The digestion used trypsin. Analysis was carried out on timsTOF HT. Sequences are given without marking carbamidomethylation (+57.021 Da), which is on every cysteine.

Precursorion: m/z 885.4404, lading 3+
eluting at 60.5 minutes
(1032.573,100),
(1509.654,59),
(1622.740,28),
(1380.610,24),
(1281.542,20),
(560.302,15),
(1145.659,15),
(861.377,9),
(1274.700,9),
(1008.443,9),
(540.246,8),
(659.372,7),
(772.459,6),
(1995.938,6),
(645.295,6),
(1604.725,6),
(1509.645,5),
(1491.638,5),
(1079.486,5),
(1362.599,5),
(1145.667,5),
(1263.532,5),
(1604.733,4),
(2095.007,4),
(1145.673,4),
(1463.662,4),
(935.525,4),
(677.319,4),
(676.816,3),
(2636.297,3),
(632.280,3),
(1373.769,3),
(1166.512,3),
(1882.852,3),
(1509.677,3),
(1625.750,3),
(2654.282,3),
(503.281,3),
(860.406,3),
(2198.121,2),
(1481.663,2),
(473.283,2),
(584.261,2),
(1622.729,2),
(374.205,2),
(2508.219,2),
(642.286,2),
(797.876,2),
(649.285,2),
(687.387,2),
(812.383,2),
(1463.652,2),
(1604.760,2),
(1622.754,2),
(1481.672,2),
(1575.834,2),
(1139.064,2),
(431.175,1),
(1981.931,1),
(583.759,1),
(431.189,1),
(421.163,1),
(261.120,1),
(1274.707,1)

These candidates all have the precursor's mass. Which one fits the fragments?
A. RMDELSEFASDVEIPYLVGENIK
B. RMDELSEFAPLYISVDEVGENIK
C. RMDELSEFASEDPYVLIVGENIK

Choose A, RMDELSEFASDVEIPYLVGENIK. Matching b and y ions: 28 for A, 13 for B and 17 for C.

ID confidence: 0.99
Explained peaks:
y9 1032.573
b13 1509.654
b14 1622.740
b12 1380.610
b11 1281.542
y5 560.302
y10 1145.659
b7 861.377
y11 1274.700
b8 1008.443
b9++ 540.246
y6 659.372
y7 772.459
b17 1995.938
b5 645.295
b14-H2O 1604.725
b13-H2O 1491.638
b9 1079.486
b12-H2O 1362.599
b11-H2O 1263.532
b18 2095.007
y8 935.525
y12 1373.769
b10 1166.512
b16 1882.852
y4 503.281
b15++ 860.406
a13 1481.663
internal IPY 374.205
b22 2508.219
y12++ 687.387
y14 1575.834
internal SDVE 431.175
b10++ 583.759
b7++ 431.189